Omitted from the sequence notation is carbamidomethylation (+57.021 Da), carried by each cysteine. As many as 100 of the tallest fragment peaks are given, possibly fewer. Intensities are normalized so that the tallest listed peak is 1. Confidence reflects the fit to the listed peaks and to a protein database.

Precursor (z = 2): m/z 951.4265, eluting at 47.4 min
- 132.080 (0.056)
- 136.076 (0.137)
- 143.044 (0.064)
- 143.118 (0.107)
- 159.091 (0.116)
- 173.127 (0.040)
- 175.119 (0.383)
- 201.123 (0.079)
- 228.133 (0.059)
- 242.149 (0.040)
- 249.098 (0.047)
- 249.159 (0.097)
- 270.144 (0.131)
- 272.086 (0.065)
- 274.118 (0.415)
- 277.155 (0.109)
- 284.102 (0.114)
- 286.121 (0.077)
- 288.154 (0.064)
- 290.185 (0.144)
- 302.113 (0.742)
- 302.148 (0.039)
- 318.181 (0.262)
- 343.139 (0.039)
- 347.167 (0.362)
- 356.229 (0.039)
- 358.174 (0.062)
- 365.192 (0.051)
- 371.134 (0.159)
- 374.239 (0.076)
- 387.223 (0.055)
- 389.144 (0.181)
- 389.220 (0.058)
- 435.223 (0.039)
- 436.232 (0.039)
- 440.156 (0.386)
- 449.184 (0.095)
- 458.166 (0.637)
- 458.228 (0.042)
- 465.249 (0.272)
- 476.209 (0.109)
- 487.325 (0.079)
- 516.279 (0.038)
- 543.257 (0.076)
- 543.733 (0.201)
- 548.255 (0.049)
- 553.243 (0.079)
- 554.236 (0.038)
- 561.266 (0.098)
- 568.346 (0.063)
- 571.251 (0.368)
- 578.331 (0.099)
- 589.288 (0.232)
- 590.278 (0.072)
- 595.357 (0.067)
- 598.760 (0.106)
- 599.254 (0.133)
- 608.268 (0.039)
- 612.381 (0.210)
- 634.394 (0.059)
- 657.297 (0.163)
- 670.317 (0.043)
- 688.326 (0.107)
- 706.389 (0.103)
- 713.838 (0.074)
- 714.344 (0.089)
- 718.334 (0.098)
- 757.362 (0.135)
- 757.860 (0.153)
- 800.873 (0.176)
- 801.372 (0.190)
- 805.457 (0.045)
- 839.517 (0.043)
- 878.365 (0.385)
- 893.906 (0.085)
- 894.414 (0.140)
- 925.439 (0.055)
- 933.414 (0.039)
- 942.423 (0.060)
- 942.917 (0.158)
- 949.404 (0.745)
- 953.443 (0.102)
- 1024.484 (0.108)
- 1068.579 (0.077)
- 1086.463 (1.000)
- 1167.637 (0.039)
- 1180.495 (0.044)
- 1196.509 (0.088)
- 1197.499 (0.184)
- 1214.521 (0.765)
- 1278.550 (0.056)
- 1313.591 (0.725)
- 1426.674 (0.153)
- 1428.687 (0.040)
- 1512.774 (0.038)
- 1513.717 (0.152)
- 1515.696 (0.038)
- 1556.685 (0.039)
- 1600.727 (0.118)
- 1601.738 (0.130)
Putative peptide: DWSSIVQHACELEGDR (0.99)
Mods: only the fixed ones | Molecular formula: C79H120N24O29S | Calculated monoisotopic mass: 1900.8374 Da | Matched intensity: 72% | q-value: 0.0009 | Neutral mass: 1900.838 Da
Identified fragments: 159.091 [Imm-W], 173.127 [internal SI-CO], 175.119 [y1], 201.123 [internal SI], 228.133 [internal VQ], 270.144 [internal SSI-H2O], 274.118 [a2], 284.102 [b2-H2O], 288.154 [internal SSI], 302.113 [b2], 347.167 [y3], 365.192 [internal VQH], 371.134 [b3-H2O], 387.223 [internal SSIV], 389.144 [b3], 436.232 [internal VQHA], 458.166 [b4-H2O], 476.209 [y4], 543.733 [y9²⁺], 571.251 [b5-H2O], 589.288 [y5], 598.760 [y10-H2O²⁺], 599.254 [y10-NH3²⁺], 657.297 [y11²⁺], 670.317 [b6-H2O], 688.326 [b6], 718.334 [y6], 757.362 [y13²⁺], 757.860 [y13²⁺ M+1], 800.873 [y14²⁺], 801.372 [y14²⁺ M+1], 878.365 [y7], 893.906 [y15²⁺], 894.414 [y15²⁺ M+1], 942.423 [precursor-H2O²⁺], 942.917 [precursor-NH3²⁺], 949.404 [y8], 953.443 [b8], 1024.484 [b9], 1086.463 [y9], 1196.509 [y10-H2O], 1197.499 [y10-NH3], 1214.521 [y10], 1313.591 [y11], 1426.674 [y12], 1513.717 [y13], 1600.727 [y14], 1601.738 [y14 M+1]

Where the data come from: Experimental condition: material: lung. Cleaved with trypsin. Frag. method: HCD.